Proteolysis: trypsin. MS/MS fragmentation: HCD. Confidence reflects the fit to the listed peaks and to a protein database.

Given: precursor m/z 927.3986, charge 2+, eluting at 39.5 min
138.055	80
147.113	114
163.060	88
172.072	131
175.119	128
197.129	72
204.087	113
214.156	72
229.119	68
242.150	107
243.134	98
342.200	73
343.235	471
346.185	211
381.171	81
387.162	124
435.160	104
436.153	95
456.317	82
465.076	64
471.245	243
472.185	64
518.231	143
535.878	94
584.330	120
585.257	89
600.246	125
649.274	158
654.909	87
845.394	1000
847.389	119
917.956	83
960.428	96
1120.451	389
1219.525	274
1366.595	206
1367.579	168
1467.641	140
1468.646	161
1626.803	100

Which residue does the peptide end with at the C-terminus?
That is arginine (R).

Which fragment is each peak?
175.12,y1
346.19,y3
518.23,y5
649.27,y6
845.39,y8
960.43,y9
1120.45,y10
1219.53,y11
1366.60,y12
1467.64,y13
172.07,b2
387.16,b4
197.13,internal-PV
472.19,internal-VC[Carbamidomethyl]DP
1468.65,y13 isotope

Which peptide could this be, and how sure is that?
NGNTTFVC[Carbamidomethyl]DPVMGDNGR
Posterior probability: 99%
Competing matches: none found

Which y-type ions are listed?
y1, y3, y5, y6, y8, y9, y10, y11, y12 and y13.